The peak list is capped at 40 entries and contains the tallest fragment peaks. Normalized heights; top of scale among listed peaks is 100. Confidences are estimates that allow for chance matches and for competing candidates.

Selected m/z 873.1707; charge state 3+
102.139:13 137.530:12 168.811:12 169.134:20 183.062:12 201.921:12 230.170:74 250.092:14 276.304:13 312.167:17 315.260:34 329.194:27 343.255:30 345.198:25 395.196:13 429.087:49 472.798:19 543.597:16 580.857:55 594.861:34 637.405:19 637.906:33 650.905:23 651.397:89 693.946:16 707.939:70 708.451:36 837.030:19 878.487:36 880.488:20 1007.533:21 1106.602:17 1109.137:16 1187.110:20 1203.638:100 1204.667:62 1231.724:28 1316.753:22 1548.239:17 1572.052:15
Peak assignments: {"329.194": "y3", "878.487": "y8", "1007.533": "y9", "1106.602": "y10", "1203.638": "y11", "1316.753": "y12", "345.198": "b1", "472.798": "b4^2+", "594.861": "b6^2+", "651.397": "b7^2+", "707.939": "b8^2+", "312.167": "y3-NH3", "230.170": "cleaved tag"}
Proposed sequence: [TMT6plex]-DLEK[TMT6plex]PFLLPVESVYSIPGR
Reliability: almost certain, 99%
PTMs: a TMT 6/10/11-plex tag on the N-terminus and a TMT 6/10/11-plex tag on K4
Molecular formula: C117[13C]8H199N25[15N]2O33
Bonds covered: 9 of 18
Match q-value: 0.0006
Neutral mass: 2616.490 Da

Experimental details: This one is from Rattus norvegicus. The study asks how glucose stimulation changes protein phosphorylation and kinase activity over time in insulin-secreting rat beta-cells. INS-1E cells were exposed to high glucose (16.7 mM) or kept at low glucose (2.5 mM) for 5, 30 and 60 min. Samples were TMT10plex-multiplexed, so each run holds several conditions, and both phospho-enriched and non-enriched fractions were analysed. Sample conditions: strain: INS-1E; material: cell lysate; medium: Krebs-Ringer bicarbonate HEPES buffer; multiplexed conditions: high glucose 16.7 mM and low glucose 2.5 mM at 5, 30 and 60 min. Protein cleavage by trypsin. What were the spectra measured on? LTQ Orbitrap Elite.